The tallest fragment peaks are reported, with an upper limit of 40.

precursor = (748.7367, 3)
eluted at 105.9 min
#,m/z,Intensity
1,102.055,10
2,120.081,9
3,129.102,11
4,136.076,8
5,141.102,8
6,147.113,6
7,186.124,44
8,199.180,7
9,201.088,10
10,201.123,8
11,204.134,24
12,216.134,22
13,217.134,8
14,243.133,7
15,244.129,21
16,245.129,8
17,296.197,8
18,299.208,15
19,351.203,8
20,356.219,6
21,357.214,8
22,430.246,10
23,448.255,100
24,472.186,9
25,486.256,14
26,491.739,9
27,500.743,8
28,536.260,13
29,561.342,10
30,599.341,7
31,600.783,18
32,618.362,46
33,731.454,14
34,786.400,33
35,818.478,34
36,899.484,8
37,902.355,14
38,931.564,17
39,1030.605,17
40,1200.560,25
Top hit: (cam)-KIPC(cam)DVTEAEIISLGLPFGK (fair); alternatively K(cam)IPC(cam)DVTEAEIISLGLPFGK (speculative)
Too few site-determining ions to place the modification firmly.
Labelled peaks, taking the likeliest candidate:
102.055 Imm-E
120.081 Imm-F
129.102 y1-H2O
141.102 b2-H2O++
147.113 y1
186.124 b1
201.088 EA internal
201.123 VT internal
204.134 y2
217.134 PF-CO internal
243.133 EI internal
245.129 PF internal
299.208 b2
351.203 y3
356.219 EII internal
430.246 y4-H2O
448.255 y4
472.186 PC(cam)DV internal
491.739 b8-H2O++
500.743 b8++
536.260 b9++
561.342 y5
600.783 b10++
618.362 y6
818.478 y8
931.564 y9
1200.560 b10

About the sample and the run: The sample material stems from Homo sapiens. Sample details: material: CD4+ T helper cells (TH0 culture); treatment: UV crosslinking; extract: oligo-dT RNA interactome capture eluate, RNase treated. Cleaved with trypsin. Spectra from Q Exactive HF, fragmentation method HCD.